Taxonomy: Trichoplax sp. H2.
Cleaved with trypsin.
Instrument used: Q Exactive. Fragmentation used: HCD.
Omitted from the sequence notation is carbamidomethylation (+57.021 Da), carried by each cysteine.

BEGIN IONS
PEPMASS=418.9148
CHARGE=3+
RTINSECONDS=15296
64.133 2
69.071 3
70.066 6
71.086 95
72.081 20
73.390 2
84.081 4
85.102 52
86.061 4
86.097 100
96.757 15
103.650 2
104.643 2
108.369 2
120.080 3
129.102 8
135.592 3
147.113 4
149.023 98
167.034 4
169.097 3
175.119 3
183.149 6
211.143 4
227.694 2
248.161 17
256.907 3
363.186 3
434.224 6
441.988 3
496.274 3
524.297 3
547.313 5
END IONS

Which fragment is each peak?
y1 +K: 147.113
y2 +T: 248.161
y3 +D: 363.186
y4 +A: 434.224
y5 +I: 547.313
b2 +AP: 169.097
b5 +IVD: 496.274
y1-H2O: 129.102
Imm-P: 70.066
Imm-V: 72.081
Imm-K-NH3: 84.081
Imm-L/I: 86.097

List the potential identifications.
APIVDVLIADTK
How sure: 99%

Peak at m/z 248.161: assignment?
The signal at m/z 248.161 is annotated y2: the last 2 residues (TK), charge 1+.

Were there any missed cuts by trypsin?
It has none.

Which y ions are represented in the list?
y1, y2, y3, y4 and y5.